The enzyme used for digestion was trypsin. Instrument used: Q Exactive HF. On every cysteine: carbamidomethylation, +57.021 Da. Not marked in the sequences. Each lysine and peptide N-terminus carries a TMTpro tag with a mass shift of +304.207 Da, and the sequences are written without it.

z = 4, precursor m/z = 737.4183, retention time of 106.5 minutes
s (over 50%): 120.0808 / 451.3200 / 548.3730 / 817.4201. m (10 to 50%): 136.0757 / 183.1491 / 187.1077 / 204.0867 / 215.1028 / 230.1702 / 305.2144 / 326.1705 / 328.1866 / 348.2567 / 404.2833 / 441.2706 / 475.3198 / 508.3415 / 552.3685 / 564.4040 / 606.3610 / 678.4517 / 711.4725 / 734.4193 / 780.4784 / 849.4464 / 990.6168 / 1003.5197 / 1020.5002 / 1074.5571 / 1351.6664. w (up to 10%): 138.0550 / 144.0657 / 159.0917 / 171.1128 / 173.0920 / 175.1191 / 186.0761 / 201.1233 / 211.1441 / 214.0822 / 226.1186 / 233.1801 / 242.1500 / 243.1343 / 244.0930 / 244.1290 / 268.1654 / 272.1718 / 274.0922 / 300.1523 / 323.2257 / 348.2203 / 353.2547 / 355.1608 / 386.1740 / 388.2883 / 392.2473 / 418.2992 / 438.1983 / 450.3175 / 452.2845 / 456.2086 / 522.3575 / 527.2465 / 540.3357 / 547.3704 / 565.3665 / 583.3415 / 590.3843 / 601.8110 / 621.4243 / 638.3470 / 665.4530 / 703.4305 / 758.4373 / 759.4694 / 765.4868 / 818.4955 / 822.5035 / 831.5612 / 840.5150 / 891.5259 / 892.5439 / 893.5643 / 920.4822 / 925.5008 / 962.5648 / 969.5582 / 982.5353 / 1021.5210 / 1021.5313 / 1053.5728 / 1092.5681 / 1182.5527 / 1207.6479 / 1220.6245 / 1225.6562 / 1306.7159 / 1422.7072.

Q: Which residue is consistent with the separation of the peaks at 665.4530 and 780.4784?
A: Subtraction gives 115.0254, which matches the residue mass of aspartate (D) (115.0269).

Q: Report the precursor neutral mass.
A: From (m/z − 1.00728) × 4 we get 2945.644 Da.

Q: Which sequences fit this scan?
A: FLLSGCAATVAELATFPLDLTK (prob. 0.99)

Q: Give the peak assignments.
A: 451.3200 [y1] | 552.3685 [y2] | 665.4530 [y3] | 780.4784 [y4] | 893.5643 [y5] | 990.6168 [y6] | 452.2845 [b1] | 565.3665 [b2] | 678.4517 [b3] | 765.4868 [b4] | 822.5035 [b5] | 982.5353 [b6] | 1053.5728 [b7] | 1225.6562 [b9] | 1207.6479 [b9-H2O] | 1306.7159 [b10-H2O] | 226.1186 [int AAT-H2O] | 244.1290 [int AAT] | 326.1705 [int PLD] | 120.0808 [immonium F] | 305.2144 [intact tag]

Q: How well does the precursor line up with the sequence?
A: From the calculated m/z, 737.4181, an error of +0.3 ppm follows.

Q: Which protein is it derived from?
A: Mitochondrial uncoupling protein 4 (Slc25a27, Q9EPH5), residues 22 to 43.

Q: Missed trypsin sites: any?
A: No missed cleavages.